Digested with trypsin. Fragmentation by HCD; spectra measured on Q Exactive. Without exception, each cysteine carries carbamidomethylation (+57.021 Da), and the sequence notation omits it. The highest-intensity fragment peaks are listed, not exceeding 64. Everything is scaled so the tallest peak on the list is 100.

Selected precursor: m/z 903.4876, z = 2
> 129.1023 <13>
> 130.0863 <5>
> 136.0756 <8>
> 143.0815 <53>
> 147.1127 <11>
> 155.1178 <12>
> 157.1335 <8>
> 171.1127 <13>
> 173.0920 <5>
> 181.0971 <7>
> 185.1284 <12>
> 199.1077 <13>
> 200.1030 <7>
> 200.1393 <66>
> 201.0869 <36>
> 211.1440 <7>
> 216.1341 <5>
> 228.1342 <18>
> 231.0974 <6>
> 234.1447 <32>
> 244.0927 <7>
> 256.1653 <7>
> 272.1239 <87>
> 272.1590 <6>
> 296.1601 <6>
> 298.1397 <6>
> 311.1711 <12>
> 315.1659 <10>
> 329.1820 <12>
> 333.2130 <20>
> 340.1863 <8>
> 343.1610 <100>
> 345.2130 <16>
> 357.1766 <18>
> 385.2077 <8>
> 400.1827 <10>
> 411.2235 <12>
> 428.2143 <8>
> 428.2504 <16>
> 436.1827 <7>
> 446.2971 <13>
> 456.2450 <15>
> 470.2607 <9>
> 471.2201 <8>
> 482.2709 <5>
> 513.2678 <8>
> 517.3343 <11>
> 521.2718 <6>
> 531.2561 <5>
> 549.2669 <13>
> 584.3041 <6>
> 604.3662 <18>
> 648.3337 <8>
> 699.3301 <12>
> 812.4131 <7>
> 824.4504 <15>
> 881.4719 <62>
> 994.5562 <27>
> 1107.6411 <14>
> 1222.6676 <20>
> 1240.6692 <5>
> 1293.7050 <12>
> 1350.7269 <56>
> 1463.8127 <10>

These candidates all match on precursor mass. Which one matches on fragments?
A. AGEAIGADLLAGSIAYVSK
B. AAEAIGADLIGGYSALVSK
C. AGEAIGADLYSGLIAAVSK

Result: B, AAEAIGADLIGGYSALVSK. Match counts for b and y ions: 4 for A, 22 for B and 3 for C.

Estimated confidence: 99%
Matched peaks:
m/z 147.1127: y1+
m/z 234.1447: y2+
m/z 333.2130: y3+
m/z 446.2971: y4+
m/z 517.3343: y5+
m/z 604.3662: y6+
m/z 824.4504: y8+
m/z 881.4719: y9+
m/z 994.5562: y10+
m/z 1107.6411: y11+
m/z 1222.6676: y12+
m/z 1293.7050: y13+
m/z 1350.7269: y14+
m/z 1463.8127: y15+
m/z 143.0815: b2+
m/z 272.1239: b3+
m/z 343.1610: b4+
m/z 456.2450: b5+
m/z 513.2678: b6+
m/z 584.3041: b7+
m/z 699.3301: b8+
m/z 812.4131: b9+
m/z 129.1023: y1-H2O+
m/z 130.0863: y1-NH3+
m/z 216.1341: y2-H2O+
m/z 315.1659: a4+
m/z 428.2504: a5+
m/z 157.1335: int. AI-CO
m/z 171.1127: int. IG
m/z 173.0920: int. AE-CO
m/z 185.1284: int. AI
m/z 201.0869: int. AE
m/z 228.1342: int. IGG
m/z 244.0927: int. GAD
m/z 272.1590: int. SAL
m/z 357.1766: int. IGAD
m/z 385.2077: int. AEAI
m/z 136.0756: imm(Y)